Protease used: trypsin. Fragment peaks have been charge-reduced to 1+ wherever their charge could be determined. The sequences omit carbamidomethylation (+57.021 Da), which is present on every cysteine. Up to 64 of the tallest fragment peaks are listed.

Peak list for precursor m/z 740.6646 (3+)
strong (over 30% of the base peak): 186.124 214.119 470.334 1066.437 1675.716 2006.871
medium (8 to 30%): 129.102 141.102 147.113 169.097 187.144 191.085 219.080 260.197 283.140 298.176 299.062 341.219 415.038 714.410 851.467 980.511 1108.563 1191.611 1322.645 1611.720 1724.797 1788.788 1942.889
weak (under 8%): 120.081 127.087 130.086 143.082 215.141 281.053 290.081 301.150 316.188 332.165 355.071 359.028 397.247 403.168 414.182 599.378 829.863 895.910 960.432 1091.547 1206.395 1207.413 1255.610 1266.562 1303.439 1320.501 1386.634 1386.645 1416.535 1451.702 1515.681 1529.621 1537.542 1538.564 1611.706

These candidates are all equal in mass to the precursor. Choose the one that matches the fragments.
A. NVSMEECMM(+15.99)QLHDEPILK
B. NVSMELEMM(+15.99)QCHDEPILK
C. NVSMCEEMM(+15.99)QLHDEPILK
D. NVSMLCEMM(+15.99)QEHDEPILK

D, that is, NVSMLCEMM(+15.99)QEHDEPILK.

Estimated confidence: probable, 90%
Also possible: NVSMLCEM(+15.99)MQEHDEPILK - unlikely, 10%
Peak assignments, taking the likeliest candidate: y(1)-H2O 129.102, y(1)-NH3 130.086, y(1) 147.113, a(2) 186.124, y(3)(2+) 187.144, internal-SM-CO 191.085, b(2) 214.119, internal-SM 219.080, y(2) 260.197, b(3)-H2O 283.140, internal-CE 290.081, b(3) 301.150, internal-SML 332.165, internal-LCE 403.168, b(4)-H2O 414.182, y(4) 470.334, y(5) 599.378, y(6) 714.410, y(7) 851.467, y(15)(2+) 960.432, y(8) 980.511, y(9)-NH3 1091.547, y(9) 1108.563, y(10) 1255.610, y(11)-CH4SO 1322.645, y(11) 1386.634, y(12) 1515.681, y(13)-CH4SO 1611.720, y(13) 1675.716, y(14)-CH4SO 1724.797, y(14) 1788.788, y(16) 2006.871